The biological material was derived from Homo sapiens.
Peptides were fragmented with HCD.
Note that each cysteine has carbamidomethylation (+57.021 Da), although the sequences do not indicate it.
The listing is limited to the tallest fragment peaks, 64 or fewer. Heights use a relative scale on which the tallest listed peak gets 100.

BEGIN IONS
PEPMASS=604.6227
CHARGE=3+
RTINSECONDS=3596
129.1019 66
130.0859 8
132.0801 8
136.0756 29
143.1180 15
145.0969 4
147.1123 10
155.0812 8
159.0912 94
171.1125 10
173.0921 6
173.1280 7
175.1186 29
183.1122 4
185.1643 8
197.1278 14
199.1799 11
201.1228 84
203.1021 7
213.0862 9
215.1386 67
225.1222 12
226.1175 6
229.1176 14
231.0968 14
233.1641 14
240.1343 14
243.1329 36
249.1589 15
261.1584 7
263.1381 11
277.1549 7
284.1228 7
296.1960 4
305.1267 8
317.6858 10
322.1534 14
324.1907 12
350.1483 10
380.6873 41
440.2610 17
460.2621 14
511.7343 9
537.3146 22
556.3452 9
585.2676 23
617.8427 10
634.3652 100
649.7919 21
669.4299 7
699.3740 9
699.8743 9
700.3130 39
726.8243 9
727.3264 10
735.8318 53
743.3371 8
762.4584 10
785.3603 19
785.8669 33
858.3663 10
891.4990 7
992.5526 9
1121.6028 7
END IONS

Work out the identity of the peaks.
215.1386 (a2) | 735.8318 (y12(2+)) | 380.6873 (y6(2+)) | 700.3130 (y11(2+)) | 243.1329 (b2) | 785.8669 (y13(2+) M+1) | 175.1186 (y1) | 585.2676 (y9(2+)) | 649.7919 (y10(2+)) | 785.3603 (y13(2+)) | 460.2621 (y3) | 324.1907 (b3-18) | 225.1222 (b2-18) | 727.3264 (y12-18(2+) M+1) | 858.3663 (y7-17) | 511.7343 (y8(2+)) | 726.8243 (y12-18(2+)) | 743.3371 (y6-17)

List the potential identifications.
ELVATEFFDQGDRER (confidence 99%)

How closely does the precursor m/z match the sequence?
Taking 604.6235 as the calculated m/z, the error equals -1.3 ppm.

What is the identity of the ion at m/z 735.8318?
m/z 735.8318 represents y12(2+), namely the last 12 residues (ATEFFDQGDRER), charge 2+.

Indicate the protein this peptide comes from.
cGMP-specific 3',5'-cyclic phosphodiesterase (PDE5A, O76074), residues 780 to 794.